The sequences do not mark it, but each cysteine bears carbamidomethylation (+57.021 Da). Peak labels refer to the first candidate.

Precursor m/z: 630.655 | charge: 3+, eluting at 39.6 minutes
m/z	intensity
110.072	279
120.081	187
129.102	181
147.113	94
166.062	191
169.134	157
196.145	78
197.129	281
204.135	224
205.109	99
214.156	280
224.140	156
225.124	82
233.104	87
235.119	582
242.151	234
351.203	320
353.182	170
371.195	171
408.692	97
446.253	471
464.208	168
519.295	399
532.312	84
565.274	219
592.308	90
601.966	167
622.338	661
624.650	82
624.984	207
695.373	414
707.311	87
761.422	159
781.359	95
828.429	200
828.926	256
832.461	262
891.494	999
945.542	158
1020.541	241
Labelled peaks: y1 +K at 147.113, y2 +G at 204.135, y3 +F at 351.203, y5 +PA at 519.295, y7 +LE at 761.422, y8 +A at 832.461, y9 +L at 945.542, y16^2+ at 828.429, b2 +PH at 235.119, b7 at 707.311, b11^2+ at 565.274, y1-18 at 129.102, b9-18^2+ at 464.208, prec-18^3+ at 624.650, prec-17^3+ at 624.984, imm H at 110.072, imm F at 120.081, y16^2+ M+1 at 828.926
Peptide call: PHAGQESHTLALEPAFGK, 99%
Modifications: none; Formula: C84H128N24O26; Share of listed intensity explained: 43%; Source protein: T-complex protein 10A homolog 1 (TCP10L, Q8TDR4); Species: Homo sapiens; Measured neutral mass: 1888.943 Da; Residues the ladder does not order: P1-H2, A3-S7, H8-T9, L12-E13, P14-A15

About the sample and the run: organism=Homo sapiens. Fragmentation: HCD.